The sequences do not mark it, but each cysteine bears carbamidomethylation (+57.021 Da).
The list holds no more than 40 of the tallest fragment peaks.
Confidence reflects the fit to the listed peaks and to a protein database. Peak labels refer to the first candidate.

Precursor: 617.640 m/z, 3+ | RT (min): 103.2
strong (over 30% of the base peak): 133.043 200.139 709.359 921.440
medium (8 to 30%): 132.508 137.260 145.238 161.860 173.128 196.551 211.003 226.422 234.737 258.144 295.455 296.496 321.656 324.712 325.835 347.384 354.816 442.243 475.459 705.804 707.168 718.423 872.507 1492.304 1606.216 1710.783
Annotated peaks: 709.359 is y6, 921.440 is y8 +PD, 200.139 is a2
Best hit: NILSSVNMAPDAQFSTR - about even
Precursor neutral mass: 1849.898 Da

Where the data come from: The biological material was derived from Sparus aurata. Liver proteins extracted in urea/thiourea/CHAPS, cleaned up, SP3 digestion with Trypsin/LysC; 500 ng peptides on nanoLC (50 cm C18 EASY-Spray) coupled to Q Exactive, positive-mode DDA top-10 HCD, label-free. Digest: trypsin. Instrument = Q Exactive.